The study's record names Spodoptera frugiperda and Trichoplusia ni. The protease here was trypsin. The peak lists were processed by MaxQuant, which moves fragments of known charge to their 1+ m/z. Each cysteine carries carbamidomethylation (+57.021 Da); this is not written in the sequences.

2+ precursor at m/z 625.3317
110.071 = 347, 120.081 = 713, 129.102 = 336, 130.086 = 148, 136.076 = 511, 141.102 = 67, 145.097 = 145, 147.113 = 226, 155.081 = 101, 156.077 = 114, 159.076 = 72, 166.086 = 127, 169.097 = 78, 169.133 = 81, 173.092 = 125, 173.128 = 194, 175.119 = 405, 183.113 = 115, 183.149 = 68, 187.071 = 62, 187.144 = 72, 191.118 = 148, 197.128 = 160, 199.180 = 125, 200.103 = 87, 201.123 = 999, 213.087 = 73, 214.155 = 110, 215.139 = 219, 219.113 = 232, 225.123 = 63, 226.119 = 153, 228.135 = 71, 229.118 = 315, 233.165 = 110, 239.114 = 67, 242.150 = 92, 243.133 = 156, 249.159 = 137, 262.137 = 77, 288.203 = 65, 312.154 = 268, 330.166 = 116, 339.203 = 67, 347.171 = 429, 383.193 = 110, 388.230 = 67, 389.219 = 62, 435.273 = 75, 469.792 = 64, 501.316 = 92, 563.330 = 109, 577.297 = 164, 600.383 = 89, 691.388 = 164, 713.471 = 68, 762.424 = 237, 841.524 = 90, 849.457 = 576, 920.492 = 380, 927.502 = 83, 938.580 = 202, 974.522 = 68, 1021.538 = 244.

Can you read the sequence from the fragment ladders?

The neutral mass calculated from the precursor m/z 625.3317 and charge 2+ is 1248.649 Da.

y series (read from the C-terminus; start 19.018, water plus a proton):
y1 175.119: +156.101 = R
y2 288.203: +113.084 = L/I
y3 435.273: +147.070 = F
y4 563.330: +128.057 = Q
y5 691.388: +128.058 = Q
y6 762.424: +71.036 = A
y7 849.457: +87.033 = S
y8 920.492: +71.035 = A
y9 1021.538: +101.046 = T
Last y ion to MH+: 228.12 = a gap that fits D + L/I, or E + V (order open)

b series, reading in from the N-terminus, initial value a proton (1.007):
b2 229.118: +228.111 = a gap that fits D + L/I, or E + V, or M + P (order open)
b3 330.166: +101.048 = T

Result: [gap 228.111]TASAQQFLR, incomplete where a mass is shown. Leu and Ile weigh the same, so both are written L.

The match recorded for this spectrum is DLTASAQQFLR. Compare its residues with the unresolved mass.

Gap 228.111 -> DL (228.111)
Its calculated mass is 1248.646 Da, and the precursor gives 1248.649.

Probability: 0.99
Annotation:
m/z 175.119: y1
m/z 288.203: y2
m/z 435.273: y3
m/z 563.330: y4
m/z 691.388: y5
m/z 762.424: y6
m/z 849.457: y7
m/z 920.492: y8
m/z 1021.538: y9
m/z 229.118: b2
m/z 330.166: b3
m/z 312.154: b3-H2O
m/z 383.193: b4-H2O
m/z 201.123: a2
m/z 145.097: int TA-CO
m/z 155.081: int TA-H2O
m/z 159.076: int AS
m/z 173.092: int TA
m/z 187.144: int LT-CO
m/z 197.128: int LT-H2O
m/z 200.103: int AQ
m/z 215.139: int LT
m/z 389.219: int QFL
m/z 120.081: imm F